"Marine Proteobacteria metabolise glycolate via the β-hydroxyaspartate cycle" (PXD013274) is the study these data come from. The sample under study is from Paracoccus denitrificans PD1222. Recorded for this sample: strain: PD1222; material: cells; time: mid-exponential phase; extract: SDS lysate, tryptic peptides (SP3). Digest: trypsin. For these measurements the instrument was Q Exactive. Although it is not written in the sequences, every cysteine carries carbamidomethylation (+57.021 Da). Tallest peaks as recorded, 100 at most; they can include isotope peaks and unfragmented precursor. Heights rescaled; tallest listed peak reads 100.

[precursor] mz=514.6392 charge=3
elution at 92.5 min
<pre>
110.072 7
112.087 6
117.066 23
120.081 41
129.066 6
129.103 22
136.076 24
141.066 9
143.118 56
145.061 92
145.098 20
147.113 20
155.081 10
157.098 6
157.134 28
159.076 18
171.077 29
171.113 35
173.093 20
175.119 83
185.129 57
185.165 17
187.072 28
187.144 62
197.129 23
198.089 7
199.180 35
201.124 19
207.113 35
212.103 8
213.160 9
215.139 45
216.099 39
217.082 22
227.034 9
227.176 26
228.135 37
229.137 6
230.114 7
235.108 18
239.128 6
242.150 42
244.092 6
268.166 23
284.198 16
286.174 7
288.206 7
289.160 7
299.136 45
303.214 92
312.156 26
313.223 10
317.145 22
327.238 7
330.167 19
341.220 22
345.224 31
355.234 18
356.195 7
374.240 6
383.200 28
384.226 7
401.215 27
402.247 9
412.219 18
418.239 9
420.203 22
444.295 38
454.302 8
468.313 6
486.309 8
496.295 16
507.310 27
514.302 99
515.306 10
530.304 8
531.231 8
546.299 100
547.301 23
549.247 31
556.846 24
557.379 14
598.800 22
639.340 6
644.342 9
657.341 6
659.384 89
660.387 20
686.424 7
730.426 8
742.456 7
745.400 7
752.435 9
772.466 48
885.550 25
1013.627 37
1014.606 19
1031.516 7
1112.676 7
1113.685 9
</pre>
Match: SGATIVGALLLGADKR [99%]
Modifications: none | Chemical formula: C67H120N20O21 | Calculated mass: 1540.8937 Da | Precursor error: +1.3 ppm | Cleavages seen: 12 of 15 | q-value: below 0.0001 | Source protein: Undecaprenyl-diphosphatase (uppP, A1AZA9) | Location: 166-181 | Observed mass: 1540.896 Da
Peak assignments: 112.087 immonium R-NH3, 117.066 a2+, 145.061 b2+, 175.119 y1+, 198.089 b3-H2O+, 212.103 int GAT-H2O, 216.099 b3+, 228.135 int VGA, 229.137 int VGA isotope, 230.114 int GAT, 242.150 int GAL, 244.092 int GAD, 268.166 int ATI-H2O, 284.198 int LLG, 286.174 int ATI, 299.136 b4-H2O+, 303.214 y2+, 317.145 b4+, 341.220 int IVGA, 355.234 int GALL, 401.215 y3-NH3+, 412.219 b5-H2O+, 418.239 y3+, 507.310 y10++, 546.299 y5+, 547.301 y5+ isotope, 556.846 y11++, 639.340 b8-H2O+, 659.384 y6+, 660.387 y6+ isotope, 752.435 b9-H2O+, 772.466 y7+, 885.550 y8+, 1013.627 y10+, 1112.676 y11+, 1113.685 y11+ isotope